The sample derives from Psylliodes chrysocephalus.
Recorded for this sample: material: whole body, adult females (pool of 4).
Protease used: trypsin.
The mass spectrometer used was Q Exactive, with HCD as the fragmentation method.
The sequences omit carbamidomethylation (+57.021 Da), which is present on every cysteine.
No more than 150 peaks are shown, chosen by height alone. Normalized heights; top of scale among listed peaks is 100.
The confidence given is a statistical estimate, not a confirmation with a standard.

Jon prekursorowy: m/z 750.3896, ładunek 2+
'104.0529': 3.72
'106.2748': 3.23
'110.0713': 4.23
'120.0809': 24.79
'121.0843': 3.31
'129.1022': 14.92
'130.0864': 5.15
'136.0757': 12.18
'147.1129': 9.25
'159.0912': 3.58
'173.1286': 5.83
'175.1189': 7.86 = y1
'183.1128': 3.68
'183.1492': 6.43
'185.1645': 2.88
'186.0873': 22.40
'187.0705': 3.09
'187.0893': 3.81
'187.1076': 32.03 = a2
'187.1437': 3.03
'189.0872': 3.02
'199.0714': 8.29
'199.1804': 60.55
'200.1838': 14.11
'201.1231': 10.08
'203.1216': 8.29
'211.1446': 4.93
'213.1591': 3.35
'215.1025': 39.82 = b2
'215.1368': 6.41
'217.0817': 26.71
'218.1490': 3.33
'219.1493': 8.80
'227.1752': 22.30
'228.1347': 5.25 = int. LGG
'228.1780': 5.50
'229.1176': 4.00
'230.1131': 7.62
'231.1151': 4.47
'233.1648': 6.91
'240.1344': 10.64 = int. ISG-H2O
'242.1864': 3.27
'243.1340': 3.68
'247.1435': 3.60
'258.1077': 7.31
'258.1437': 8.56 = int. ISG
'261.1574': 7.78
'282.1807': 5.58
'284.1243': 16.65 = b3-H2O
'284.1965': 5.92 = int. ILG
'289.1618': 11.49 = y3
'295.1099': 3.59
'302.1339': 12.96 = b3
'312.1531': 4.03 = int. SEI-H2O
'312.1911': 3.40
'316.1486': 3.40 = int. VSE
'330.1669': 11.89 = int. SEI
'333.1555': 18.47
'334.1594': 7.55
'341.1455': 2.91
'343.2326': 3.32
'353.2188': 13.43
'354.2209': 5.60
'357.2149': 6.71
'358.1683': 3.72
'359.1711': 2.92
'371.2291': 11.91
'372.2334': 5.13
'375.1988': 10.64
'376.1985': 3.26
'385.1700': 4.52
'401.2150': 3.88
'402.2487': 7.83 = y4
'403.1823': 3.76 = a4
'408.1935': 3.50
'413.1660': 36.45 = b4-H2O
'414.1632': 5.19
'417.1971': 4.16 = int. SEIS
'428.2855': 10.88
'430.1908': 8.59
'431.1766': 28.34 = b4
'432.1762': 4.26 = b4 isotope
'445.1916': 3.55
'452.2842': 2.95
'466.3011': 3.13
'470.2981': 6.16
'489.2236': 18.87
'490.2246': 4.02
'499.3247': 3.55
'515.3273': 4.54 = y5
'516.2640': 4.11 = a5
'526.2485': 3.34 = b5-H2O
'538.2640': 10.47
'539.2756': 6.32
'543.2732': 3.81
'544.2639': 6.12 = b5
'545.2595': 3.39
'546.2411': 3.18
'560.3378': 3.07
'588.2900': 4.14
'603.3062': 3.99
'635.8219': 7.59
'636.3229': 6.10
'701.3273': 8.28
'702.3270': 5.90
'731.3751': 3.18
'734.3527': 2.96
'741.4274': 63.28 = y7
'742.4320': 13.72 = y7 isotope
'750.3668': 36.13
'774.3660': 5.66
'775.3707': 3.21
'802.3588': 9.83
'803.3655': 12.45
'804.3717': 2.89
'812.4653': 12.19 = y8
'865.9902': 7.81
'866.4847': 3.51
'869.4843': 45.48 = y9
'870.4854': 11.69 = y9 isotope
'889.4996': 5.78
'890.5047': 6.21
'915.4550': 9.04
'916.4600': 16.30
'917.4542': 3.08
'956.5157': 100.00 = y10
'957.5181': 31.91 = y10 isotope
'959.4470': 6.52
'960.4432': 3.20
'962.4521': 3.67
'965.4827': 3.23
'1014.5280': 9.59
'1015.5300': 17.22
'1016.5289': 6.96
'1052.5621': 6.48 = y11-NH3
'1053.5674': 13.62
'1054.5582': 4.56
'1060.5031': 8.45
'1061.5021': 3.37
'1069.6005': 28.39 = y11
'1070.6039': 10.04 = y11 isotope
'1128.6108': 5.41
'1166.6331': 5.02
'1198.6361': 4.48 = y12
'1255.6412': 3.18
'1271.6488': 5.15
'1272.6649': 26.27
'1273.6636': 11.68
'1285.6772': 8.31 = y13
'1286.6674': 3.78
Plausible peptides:
#1 DVSEISGAPEILGGR (0.99)
Formula: C63H106N18O24 | Calculated mass: 1498.7627 Da | Share of listed intensity explained: 41% | Bonds covered: 11 of 14 | Source protein: Bifunctional purine biosynthesis protein ATIC (PSYICH_LOCUS1701, A0A9P0CFK2) | Location: 52-66 | Protein's organism: Psylliodes chrysocephalus | Neutral mass: 1498.765 Da | Order taken from the database: D1-V2, P9-E10
Another precursor seems to contribute: LDPLTGQWVPCGR (2+), giving 229.1176: b2, 489.2236: y4, 588.2900: y5, 774.3660: y6, 959.4470: y8, 1060.5031: y9